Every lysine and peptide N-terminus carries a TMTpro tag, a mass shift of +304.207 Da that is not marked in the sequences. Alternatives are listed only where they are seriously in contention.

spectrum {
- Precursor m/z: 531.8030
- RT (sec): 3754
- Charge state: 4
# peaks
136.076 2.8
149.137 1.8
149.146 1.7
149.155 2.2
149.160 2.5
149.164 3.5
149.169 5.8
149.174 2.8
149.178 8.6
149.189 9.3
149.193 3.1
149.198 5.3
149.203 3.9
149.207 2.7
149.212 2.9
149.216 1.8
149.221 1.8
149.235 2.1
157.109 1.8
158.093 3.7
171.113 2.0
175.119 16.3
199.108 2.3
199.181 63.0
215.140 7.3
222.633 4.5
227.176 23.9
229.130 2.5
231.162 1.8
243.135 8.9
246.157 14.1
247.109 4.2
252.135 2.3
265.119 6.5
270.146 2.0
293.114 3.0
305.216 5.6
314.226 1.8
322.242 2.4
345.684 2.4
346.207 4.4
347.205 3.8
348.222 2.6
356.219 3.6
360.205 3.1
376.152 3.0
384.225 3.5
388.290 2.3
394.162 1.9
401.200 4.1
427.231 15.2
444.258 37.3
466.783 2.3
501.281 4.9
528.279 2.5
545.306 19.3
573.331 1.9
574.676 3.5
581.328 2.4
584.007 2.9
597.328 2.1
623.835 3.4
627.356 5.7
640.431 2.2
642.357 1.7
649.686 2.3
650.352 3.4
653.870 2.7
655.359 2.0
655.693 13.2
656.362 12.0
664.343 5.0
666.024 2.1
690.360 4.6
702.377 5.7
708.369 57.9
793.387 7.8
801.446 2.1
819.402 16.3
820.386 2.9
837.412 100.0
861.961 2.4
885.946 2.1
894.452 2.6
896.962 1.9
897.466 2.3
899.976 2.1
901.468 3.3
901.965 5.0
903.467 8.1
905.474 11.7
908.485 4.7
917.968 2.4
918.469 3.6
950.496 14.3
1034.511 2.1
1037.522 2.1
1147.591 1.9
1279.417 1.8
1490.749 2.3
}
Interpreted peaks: 157.11 y1-H2O, 158.09 y1-NH3, 175.12 y1, 229.13 y2-NH3, 231.16 b1^2+, 246.16 y2, 305.22 whole tag, 360.21 b3^2+, 573.33 b2-NH3, 584.01 b10^3+, 597.33 y8^2+, 623.84 b8^2+, 650.35 b9-H2O^2+, 653.87 y9^2+, 702.38 b3-NH3, 801.45 b4-NH3
Candidate: REEVLEEGAKEAR [0.90]
Mass error: -0.1 ppm
Backbone bonds with an ion: 8 of 12
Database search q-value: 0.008
Protein: Microtubule-associated protein 1A (Map1a, Q9QYR6)
Position in protein: 337-349
Protein's organism: Mus musculus
Order taken from the database: E6-G8, A9-K10

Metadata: Sample: Mus musculus. Recorded for this sample: strain: Ts65Dn x B6C3F1 offspring; material: cerebral cortex synaptic fraction; extract: Triton-insoluble synaptic fraction. Enzyme used for proteolysis: trypsin. For these measurements the instrument was Orbitrap Fusion.